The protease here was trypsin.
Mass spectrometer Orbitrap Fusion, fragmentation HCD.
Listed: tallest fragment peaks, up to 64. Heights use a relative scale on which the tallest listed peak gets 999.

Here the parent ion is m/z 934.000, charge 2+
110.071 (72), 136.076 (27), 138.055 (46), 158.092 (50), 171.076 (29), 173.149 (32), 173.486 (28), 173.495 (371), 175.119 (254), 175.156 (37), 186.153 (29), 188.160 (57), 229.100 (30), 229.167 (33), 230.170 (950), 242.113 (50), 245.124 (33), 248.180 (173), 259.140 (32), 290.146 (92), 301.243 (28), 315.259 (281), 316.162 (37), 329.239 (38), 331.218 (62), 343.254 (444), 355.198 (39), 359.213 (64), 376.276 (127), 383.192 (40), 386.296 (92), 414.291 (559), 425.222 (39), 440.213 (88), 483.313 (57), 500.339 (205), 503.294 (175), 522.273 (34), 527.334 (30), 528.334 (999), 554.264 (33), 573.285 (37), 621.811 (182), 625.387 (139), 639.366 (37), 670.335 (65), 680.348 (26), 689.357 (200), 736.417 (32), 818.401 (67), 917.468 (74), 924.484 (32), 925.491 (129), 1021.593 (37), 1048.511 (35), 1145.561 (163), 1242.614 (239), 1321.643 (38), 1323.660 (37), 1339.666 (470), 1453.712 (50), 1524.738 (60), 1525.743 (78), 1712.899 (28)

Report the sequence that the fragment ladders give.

The precursor at m/z 934.000, charge 2+, has a neutral mass of 1865.985 Da.

From a start of water plus a proton (19.018), the y ions read from the C-terminal end:
y1 175.119: +156.101 = R
y? 503.294: +328.175 = a gap, not read here
y? 689.357: +186.063 = a gap that fits W, or A + D, or E + G (order open)
y? 818.401: +129.044 = E
y? 917.468: +99.067 = V
y? 1048.511: +131.043 = M
y? 1145.561: +97.050 = P
y? 1242.614: +97.053 = P
y? 1339.666: +97.052 = P
y? 1453.712: +114.046 = N
y? 1524.738: +71.026 = A
Mass difference, last y ion to MH+: 342.25 = L/I with the terminal +229.16

b ions read from the N-terminal end; the starting point is a proton (1.007):
b1 343.254: +342.247 = L/I with the terminal +229.16
b2 414.291: +71.037 = A
b3 528.334: +114.043 = N
b4 625.387: +97.053 = P

These steps get as far as [TMT6plex]-LANPPPMVE(186.063 Da)(328.175 Da)R, leaving the gaps open. I and L are not distinguished.

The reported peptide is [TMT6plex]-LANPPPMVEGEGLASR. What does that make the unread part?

- GE: calculated 186.064, observed 186.063
- GLAS: calculated 328.175, observed 328.175
The peptide's calculated mass is 1865.987 Da.

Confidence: almost certain, 99%
Assignments: 158.09 [y1-NH3]; 175.12 [y1]; 229.10 [internal PM]; 230.17 [tag ion]; 245.12 [y2-NH3]; 315.26 [a1]; 316.16 [y3-NH3]; 343.25 [b1]; 386.30 [a2]; 414.29 [b2]; 425.22 [internal PPMV]; 500.34 [a3]; 503.29 [y5]; 522.27 [internal PPPMV]; 528.33 [b3]; 554.26 [internal PPMVE]; 573.29 [y11(2+)]; 621.81 [y12(2+)]; 625.39 [b4]; 670.34 [y13(2+)]; 689.36 [y7]; 818.40 [y8]; 917.47 [y9]; 925.49 [precursor-NH3(2+)]; 1048.51 [y10]; 1145.56 [y11]; 1242.61 [y12]; 1339.67 [y13]; 1453.71 [y14]; 1524.74 [y15]; 1525.74 [y15 M+1]